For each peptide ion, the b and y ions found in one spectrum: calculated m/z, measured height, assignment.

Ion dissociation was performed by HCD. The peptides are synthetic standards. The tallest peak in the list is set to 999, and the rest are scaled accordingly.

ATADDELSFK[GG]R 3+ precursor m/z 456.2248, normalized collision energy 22
mz=173.092 int=320 "b2"
mz=175.119 int=60 "y1"
mz=282.666 int=50 "y3 2+"
mz=326.182 int=130 "y4 2+"
mz=359.156 int=20 "b4"
mz=382.724 int=50 "y5 2+"
mz=417.257 int=120 "y2"
mz=447.246 int=20 "y6 2+"
mz=474.183 int=30 "b5"
mz=504.759 int=100 "y7 2+"
mz=562.273 int=210 "y8 2+"
mz=564.325 int=250 "y3"
mz=597.791 int=999 "y9 2+"
mz=603.226 int=130 "b6"
mz=648.315 int=320 "y10 2+"
mz=651.357 int=679 "y4"
mz=716.310 int=30 "b7"
mz=764.441 int=160 "y5"
mz=893.484 int=40 "y6"
mz=1008.511 int=40 "y7"
mz=1123.538 int=20 "y8"

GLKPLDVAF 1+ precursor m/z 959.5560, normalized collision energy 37
mz=166.086 int=400 "y1"
mz=171.113 int=519 "b2"
mz=237.123 int=779 "y2"
mz=299.208 int=440 "b3"
mz=396.261 int=999 "b4"
mz=509.345 int=410 "b5"
mz=624.372 int=799 "b6"
mz=661.356 int=679 "y6"
mz=723.440 int=220 "b7"
mz=789.451 int=190 "y7"

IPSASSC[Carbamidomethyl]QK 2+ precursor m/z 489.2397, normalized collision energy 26
mz=211.144 int=60 "b2"
mz=432.698 int=999 "y8 2+"
mz=522.234 int=20 "y4"
mz=609.266 int=50 "y5"
mz=680.303 int=70 "y6"
mz=767.335 int=220 "y7"
mz=864.388 int=140 "y8"

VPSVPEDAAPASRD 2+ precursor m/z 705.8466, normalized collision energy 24
mz=197.128 int=83 "b2"
mz=284.160 int=278 "b3"
mz=383.229 int=500 "b4"
mz=514.736 int=333 "y10 2+"
mz=545.268 int=139 "y5"
mz=564.270 int=55 "y11 2+"
mz=616.305 int=55 "y6"
mz=639.328 int=28 "b13 2+"
mz=656.312 int=500 "y13 2+"
mz=687.342 int=83 "y7"
mz=802.369 int=28 "y8"
mz=1028.464 int=999 "y10"
mz=1214.565 int=83 "y12"

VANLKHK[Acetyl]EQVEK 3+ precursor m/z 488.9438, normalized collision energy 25
mz=147.113 int=50 "y1"
mz=171.113 int=200 "b2"
mz=276.155 int=20 "y2"
mz=285.156 int=30 "b3"
mz=401.719 int=30 "y6 2+"
mz=470.248 int=50 "y7 2+"
mz=481.775 int=20 "b8 2+"
mz=503.282 int=30 "y4"
mz=534.296 int=100 "y8 2+"
mz=545.804 int=20 "b9 2+"
mz=590.838 int=70 "y9 2+"
mz=595.338 int=30 "b10 2+"
mz=632.325 int=30 "y5"
mz=647.859 int=999 "y10 2+"
mz=659.859 int=110 "b11 2+"
mz=683.378 int=839 "y11 2+"
mz=802.430 int=30 "y6"
mz=939.489 int=50 "y7"